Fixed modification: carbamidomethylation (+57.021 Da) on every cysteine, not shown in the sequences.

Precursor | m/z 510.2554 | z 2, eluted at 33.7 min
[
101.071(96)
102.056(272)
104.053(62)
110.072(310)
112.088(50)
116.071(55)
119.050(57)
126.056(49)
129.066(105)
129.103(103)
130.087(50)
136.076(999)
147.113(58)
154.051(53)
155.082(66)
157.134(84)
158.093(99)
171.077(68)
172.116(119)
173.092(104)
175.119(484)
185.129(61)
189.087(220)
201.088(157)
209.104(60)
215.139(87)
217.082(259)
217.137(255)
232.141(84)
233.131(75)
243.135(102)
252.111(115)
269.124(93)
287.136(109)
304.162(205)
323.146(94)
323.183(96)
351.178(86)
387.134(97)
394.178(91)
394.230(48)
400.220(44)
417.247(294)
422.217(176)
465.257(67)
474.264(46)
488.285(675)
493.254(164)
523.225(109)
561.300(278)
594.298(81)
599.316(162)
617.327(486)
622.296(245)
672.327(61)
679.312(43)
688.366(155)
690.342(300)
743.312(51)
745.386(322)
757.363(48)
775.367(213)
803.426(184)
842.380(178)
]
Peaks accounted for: {"175.119": "y1", "690.342": "y6", "561.300": "y5", "102.056": "imm(E)", "217.082": "b2", "189.087": "a2", "803.426": "y7", "158.093": "y1-NH3", "232.141": "y2", "672.327": "y6-H2O", "112.088": "imm(R-NH3)", "474.264": "y4"}
Candidate: SEIESLEGR
Match confidence: 0.99
Modified residues: none
Chemical formula: C41H70N12O18
Calculated monoisotopic mass: 1018.4931 Da
Share of listed intensity explained: 23%
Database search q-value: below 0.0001
From protein: DUF4349 domain-containing protein (FUT82_05665, A0A0B7GXD1)
Order not shown by the fragments: S1-E2, L6-E7
Apparently also in the isolation window: VGGHAAEYGAEALER (3+, m/z 510.59): y2 304.162, b4 351.178, y3 417.247, b5 422.217, y4 488.285, b6 493.254, y5 617.327, b7 622.296, y6 688.366, y7 745.386, b9 842.380

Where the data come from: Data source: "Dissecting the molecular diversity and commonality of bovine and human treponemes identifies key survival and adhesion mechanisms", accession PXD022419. The sample: material: cell pellet. The digesting enzyme was trypsin. MS used: Q Exactive.